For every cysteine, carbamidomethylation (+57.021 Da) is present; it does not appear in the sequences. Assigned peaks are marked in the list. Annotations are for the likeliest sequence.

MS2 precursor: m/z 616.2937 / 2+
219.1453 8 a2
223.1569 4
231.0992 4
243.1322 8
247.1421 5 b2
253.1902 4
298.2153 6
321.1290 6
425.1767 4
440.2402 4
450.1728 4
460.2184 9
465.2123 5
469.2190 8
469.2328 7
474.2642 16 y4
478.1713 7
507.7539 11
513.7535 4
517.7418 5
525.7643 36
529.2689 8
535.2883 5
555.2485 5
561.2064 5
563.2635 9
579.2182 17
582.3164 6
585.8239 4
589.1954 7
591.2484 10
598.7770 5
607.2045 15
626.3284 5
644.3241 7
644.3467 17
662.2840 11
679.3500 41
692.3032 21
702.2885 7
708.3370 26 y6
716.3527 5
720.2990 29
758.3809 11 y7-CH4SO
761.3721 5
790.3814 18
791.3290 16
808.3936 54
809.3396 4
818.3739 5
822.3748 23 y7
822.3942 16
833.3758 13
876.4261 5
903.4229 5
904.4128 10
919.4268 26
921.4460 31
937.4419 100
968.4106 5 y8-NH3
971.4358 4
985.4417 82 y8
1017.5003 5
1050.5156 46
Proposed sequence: FVYNSM(ox)TTPR
Reliability: 90%
Precursor error: +2.1 ppm | Share of listed intensity explained: 19% | Cleavages seen: 4 of 9 | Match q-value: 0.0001 | Source protein: Protease II PtrB (ptrB, A0A0H3C724) | Protein positions: 422-431 | Order not fixed by the main ion series: F1-V2, S5-M6, T7-R10

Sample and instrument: The specimen is from Caulobacter vibrioides NA1000. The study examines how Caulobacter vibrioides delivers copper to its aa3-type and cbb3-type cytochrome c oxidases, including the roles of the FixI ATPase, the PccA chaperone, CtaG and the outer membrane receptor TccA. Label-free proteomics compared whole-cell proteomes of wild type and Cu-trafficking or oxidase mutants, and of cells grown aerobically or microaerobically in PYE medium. Sample details: strain: NA1000; material: whole cells. The peptides come from proteins digested with trypsin. What were the spectra measured on? timsTOF Pro.